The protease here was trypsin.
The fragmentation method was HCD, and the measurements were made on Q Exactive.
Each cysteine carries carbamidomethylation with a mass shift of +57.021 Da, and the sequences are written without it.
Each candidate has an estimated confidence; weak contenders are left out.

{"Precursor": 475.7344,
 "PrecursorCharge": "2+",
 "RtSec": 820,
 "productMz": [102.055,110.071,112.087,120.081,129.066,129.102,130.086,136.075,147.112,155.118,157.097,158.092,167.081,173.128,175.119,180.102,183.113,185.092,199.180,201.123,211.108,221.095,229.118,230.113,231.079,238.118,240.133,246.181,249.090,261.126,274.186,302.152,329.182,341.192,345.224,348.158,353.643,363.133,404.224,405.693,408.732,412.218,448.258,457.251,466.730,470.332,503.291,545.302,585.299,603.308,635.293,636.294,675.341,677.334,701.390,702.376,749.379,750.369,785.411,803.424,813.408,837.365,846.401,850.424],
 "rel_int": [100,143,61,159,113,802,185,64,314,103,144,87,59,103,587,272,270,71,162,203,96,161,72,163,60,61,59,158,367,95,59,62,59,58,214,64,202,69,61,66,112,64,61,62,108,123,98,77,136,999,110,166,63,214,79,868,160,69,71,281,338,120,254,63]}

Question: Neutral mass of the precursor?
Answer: A neutral mass of 949.454 Da follows from (m/z − 1.00728) × 2.

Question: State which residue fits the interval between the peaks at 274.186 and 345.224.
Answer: The residue mass of alanine (A) is 71.037, which matches the gap of 71.038.

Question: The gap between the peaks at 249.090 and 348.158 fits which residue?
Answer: That is a gap of 99.068, so it matches valine (V) (residue mass 99.068).

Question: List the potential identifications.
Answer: M[Oxidation]TVEEAVR
Certainty: near certain, 99%
Runners-up: none found

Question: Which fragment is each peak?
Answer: imm. E at 102.055, imm. R-17 at 112.087, y(1)-17 at 158.092, y(1) at 175.119, b(2)-64 at 185.092, a(2) at 221.095, b(2)-18 at 231.079, b(2) at 249.090, y(2) at 274.186, y(3) at 345.224, b(3) at 348.158, parent-18^2 at 466.730, y(5)-18 at 585.299, y(5) at 603.308, y(6) at 702.376, y(7)-18 at 785.411, y(7) at 803.424